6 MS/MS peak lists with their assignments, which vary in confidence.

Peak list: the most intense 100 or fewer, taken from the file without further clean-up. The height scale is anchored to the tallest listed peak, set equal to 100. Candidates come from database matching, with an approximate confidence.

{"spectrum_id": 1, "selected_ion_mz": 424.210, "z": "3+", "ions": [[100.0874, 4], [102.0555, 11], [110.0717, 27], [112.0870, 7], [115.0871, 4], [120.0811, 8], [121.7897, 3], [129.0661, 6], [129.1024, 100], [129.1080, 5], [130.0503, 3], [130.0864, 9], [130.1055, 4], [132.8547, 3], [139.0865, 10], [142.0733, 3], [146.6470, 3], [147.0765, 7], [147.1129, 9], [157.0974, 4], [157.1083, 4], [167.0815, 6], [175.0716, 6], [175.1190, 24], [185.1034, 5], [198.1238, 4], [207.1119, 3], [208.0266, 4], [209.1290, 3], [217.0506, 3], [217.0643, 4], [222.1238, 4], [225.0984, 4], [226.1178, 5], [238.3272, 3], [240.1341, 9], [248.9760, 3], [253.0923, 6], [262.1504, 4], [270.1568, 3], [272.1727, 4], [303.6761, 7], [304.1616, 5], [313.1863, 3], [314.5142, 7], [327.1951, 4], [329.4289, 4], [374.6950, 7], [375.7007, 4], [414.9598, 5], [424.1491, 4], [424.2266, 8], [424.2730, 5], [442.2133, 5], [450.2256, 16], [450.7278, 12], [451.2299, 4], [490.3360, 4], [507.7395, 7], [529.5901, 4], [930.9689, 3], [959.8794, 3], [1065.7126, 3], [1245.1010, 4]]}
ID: no peptide assigned

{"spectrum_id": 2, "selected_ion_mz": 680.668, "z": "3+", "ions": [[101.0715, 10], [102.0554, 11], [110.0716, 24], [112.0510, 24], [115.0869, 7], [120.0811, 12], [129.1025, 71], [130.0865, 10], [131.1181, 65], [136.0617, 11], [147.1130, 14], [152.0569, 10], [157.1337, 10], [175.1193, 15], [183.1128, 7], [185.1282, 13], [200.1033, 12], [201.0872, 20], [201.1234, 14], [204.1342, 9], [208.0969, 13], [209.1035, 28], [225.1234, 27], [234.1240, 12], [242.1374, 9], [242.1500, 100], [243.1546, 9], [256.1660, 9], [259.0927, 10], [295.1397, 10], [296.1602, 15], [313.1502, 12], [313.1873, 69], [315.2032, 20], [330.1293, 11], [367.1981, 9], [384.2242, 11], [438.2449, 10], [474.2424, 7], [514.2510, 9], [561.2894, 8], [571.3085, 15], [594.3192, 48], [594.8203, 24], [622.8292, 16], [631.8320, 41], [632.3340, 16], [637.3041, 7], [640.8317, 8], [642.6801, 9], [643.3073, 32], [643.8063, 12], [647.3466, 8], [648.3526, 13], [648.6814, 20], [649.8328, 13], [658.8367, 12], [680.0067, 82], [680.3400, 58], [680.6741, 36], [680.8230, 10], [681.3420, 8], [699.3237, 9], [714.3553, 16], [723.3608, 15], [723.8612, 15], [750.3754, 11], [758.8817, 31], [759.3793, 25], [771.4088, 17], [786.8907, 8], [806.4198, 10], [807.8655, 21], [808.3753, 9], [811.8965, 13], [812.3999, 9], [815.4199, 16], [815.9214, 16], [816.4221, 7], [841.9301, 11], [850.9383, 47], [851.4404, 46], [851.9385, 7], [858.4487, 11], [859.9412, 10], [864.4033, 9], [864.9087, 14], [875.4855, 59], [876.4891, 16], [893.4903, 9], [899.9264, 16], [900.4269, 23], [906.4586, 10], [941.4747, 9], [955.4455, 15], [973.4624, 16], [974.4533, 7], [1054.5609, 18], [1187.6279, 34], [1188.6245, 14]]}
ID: LQALAEEPSQPHTRS(ph)PAK
Chance of being right: 0.85
Also possible: LQALAEEPSQPHT(ph)RSPAK 0.15
PTMs: phosphorylation on S15; Source protein: Rho guanine nucleotide exchange factor 16 (ARHGEF16, Q5VV41); Position in protein: 177-194
Labelled peaks, taking the likeliest candidate: 101.0715 immonium Q, 102.0554 immonium E, 110.0716 immonium H, 129.1025 y1-18, 130.0865 y1-17, 147.1130 y1, 157.1337 int(AL-28), 185.1282 int(AL), 200.1033 int(QA), 201.0872 int(AE), 201.1234 y2-17, 225.1234 b2-17, 242.1500 b2, 243.1546 b2 13C, 256.1660 int(ALA), 259.0927 int(EE), 295.1397 int(PSQ-18), 296.1602 b3-17, 313.1502 int(PSQ), 313.1873 b3, 315.2032 y3, 330.1293 int(AEE), 384.2242 y4-98, 438.2449 y8-98^2, 594.3192 y11-98^2, 594.8203 y11-98^2 13C, 643.3073 y11^2, 643.8063 y11^2 13C, 658.8367 y12-98^2, 680.6741 precursor^3, 723.3608 y13-98^2, 723.8612 y13-98^2 13C, 758.8817 y14-98^2, 759.3793 y14-98^2 13C, 807.8655 y14^2, 808.3753 y14^2 13C, 815.4199 y15-98^2, 815.9214 y15-98^2 13C, 816.4221 y15-98^2 13C2, 850.9383 y16-98^2, 851.4404 y16-98^2 13C, 851.9385 y16-98^2 13C2, 864.4033 y15^2, 864.9087 y15^2 13C, 875.4855 y8-98, 876.4891 y8-98 13C, 899.9264 y16^2, 900.4269 y16^2 13C, 955.4455 y8-18, 973.4624 y8, 974.4533 y8 13C, 1187.6279 y11-98, 1188.6245 y11-98 13C

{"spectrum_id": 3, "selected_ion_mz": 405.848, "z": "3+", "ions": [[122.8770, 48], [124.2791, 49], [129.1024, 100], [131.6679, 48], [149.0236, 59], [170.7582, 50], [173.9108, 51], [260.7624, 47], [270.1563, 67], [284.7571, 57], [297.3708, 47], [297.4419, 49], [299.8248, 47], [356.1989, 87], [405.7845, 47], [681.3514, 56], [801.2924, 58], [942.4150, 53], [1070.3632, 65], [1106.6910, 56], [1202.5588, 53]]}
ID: unidentified

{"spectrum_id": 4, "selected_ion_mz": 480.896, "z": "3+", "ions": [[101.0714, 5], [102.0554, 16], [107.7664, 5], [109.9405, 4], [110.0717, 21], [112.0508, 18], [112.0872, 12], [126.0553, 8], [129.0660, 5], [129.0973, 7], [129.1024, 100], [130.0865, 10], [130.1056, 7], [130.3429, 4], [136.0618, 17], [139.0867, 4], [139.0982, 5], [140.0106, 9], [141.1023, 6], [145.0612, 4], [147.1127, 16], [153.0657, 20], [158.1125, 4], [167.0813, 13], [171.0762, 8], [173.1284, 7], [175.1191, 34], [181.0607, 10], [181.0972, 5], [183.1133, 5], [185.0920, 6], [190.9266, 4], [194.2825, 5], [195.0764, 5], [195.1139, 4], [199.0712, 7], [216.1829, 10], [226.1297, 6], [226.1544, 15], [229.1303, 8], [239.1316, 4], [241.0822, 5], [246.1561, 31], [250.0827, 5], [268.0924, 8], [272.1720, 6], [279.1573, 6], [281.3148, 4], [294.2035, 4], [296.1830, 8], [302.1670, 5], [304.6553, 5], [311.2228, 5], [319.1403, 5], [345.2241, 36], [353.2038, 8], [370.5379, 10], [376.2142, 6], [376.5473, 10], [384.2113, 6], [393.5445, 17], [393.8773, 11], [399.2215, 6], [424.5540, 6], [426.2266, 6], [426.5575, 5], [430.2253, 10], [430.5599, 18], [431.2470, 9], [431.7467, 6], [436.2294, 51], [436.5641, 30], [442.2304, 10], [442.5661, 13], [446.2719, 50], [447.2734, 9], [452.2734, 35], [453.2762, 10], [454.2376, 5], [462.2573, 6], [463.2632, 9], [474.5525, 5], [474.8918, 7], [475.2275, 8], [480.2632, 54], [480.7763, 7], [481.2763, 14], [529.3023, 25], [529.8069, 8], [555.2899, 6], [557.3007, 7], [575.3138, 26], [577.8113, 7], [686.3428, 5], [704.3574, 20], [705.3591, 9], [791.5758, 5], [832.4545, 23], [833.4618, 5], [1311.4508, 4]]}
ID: ESS(ph)PKKEETVAR
Chance of being right: 0.75
Also possible: ES(ph)SPKKEETVAR 0.20
Source protein: Male-specific lethal 1 homolog (MSL1, Q68DK7); Position in protein: 448-459
Labelled peaks, taking the likeliest candidate: 102.0554 a1, 112.0872 immonium R-17, 175.1191 y1, 199.0712 b2-18, 229.1303 y2-17, 246.1561 y2, 279.1573 y5-18^2, 345.2241 y3, 353.2038 y9^3, 446.2719 y4, 447.2734 y4 13C, 474.8918 precursor-18^3, 475.2275 precursor-18^3 13C, 529.3023 y9^2, 529.8069 y9^2 13C, 557.3007 y5-18, 575.3138 y5, 686.3428 y6-18, 704.3574 y6, 705.3591 y6 13C, 832.4545 y7, 833.4618 y7 13C

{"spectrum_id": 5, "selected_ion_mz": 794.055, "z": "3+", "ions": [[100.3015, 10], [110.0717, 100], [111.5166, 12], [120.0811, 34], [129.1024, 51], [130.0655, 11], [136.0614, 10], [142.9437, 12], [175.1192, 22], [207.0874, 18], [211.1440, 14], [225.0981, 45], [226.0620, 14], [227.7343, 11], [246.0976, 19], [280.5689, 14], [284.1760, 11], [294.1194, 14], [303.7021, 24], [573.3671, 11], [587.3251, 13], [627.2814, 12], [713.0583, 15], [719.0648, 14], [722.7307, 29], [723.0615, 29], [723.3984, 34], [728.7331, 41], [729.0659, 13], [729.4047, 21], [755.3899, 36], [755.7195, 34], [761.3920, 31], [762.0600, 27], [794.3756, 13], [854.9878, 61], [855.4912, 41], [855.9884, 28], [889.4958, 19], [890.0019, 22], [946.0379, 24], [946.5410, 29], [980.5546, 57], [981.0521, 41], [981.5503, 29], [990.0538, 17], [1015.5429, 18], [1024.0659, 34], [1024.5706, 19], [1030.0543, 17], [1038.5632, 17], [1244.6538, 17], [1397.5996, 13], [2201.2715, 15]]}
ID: no reliable match

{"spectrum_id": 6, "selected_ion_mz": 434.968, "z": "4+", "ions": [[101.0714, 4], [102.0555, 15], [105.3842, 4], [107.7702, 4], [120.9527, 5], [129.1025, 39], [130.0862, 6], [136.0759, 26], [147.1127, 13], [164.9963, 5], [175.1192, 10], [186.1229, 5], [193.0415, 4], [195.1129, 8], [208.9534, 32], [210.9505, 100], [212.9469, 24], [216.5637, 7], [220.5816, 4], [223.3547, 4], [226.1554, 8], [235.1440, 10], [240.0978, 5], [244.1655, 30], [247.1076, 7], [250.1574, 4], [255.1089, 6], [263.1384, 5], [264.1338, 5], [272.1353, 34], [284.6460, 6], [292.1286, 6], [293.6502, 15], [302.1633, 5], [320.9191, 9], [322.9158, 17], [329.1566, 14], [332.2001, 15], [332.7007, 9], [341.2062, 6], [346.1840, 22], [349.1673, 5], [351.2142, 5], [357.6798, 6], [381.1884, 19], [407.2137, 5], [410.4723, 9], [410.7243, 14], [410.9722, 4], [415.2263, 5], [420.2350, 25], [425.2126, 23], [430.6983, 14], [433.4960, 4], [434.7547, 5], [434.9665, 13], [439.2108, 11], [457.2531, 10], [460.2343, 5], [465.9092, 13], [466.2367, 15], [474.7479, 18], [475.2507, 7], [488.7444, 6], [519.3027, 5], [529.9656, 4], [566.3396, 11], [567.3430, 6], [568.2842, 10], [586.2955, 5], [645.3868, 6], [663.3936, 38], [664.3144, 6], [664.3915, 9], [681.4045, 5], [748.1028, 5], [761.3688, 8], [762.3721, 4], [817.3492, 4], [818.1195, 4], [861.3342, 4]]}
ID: no peptide assigned

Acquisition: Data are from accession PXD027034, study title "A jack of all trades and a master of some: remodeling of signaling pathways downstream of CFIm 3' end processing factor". Source organism: Homo sapiens. Urea lysis, reduction and alkylation, Lys-C/trypsin digestion, C18 desalting, TMT 6-plex labelling, IMAC phosphopeptide enrichment; nano-LC C18 90 min gradient, Q Exactive HF, top-10 data-dependent acquisition. Instrument | Q Exactive HF.